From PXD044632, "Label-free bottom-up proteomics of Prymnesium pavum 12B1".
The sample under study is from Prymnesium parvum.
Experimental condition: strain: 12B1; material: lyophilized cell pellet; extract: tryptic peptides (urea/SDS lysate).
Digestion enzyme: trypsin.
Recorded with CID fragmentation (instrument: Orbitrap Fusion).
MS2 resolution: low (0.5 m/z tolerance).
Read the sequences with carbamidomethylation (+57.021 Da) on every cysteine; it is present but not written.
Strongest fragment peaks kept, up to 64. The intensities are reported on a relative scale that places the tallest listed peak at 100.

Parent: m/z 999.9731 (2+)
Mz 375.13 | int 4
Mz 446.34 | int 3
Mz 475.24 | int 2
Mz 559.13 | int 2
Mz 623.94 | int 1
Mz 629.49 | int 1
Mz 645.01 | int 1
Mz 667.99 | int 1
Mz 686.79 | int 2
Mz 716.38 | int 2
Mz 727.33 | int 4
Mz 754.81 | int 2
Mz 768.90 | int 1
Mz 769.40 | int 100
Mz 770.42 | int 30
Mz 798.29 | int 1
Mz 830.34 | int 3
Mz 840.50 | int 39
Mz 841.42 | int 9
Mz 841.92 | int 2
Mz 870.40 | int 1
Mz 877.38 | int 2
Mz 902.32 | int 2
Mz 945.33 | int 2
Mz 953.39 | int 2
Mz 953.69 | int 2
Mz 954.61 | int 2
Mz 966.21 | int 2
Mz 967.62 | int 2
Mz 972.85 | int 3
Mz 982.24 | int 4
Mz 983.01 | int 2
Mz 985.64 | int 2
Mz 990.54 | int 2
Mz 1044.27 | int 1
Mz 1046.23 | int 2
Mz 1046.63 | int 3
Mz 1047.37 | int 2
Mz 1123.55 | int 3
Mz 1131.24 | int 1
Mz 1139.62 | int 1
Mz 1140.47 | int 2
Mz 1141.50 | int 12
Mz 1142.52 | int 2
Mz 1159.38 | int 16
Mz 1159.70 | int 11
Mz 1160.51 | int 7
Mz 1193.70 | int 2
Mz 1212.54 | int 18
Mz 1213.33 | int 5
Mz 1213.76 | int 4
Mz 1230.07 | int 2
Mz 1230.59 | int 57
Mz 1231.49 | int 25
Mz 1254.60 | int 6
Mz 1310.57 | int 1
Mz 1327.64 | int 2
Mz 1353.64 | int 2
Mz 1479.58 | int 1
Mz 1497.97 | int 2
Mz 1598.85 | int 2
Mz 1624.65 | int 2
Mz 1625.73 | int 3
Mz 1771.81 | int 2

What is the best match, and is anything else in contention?
DADVTGSVDDAIAPPEAEVK
Reliability: 99%

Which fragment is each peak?
375.13 -> y3 | 446.34 -> y4 | 769.40 -> y7 | 840.50 -> y8 | 953.39 -> y9 | 1254.60 -> y12 | 559.13 -> b6 | 1046.63 -> b11 | 1159.38 -> b12 | 1230.59 -> b13 | 1327.64 -> b14 | 727.33 -> b8-H2O | 1141.50 -> b12-H2O | 1212.54 -> b13-H2O | 770.42 -> y7 13C | 841.42 -> y8 13C | 1142.52 -> b12-H2O 13C | 1231.49 -> b13 13C

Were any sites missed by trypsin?
No missed cleavages.